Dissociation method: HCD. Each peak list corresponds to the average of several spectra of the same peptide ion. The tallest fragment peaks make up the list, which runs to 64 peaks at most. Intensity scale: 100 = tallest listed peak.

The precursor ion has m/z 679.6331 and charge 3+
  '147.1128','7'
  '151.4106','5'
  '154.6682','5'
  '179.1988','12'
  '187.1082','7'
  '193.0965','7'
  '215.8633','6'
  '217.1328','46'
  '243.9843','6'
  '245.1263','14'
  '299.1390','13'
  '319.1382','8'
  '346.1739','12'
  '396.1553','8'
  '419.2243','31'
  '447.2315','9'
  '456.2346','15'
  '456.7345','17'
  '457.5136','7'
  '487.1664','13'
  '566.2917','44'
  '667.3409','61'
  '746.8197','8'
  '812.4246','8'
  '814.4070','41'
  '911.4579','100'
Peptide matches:
  YYC[+57.0215]FQGSGYPFTFGGGTK (good, 90%)
PTMs: carbamidomethylation on C3 | Intensity explained: 85% | Backbone bonds with an ion: 7 of 17 | Order not fixed by the main ion series: Y1-C3, F4-Y9, G14-T17
Explained peaks: 147.1128 -> y1; 419.2243 -> y5; 566.2917 -> y6; 667.3409 -> y7; 814.4070 -> y8; 911.4579 -> y9; 456.2346 -> y9++; 487.1664 -> b3; 447.2315 -> y9-H2O++; 299.1390 -> a2; 217.1328 -> int(PF-CO); 245.1263 -> int(PF); 319.1382 -> int(FGGG); 346.1739 -> int(PFT); 456.7345 -> y9++ 13C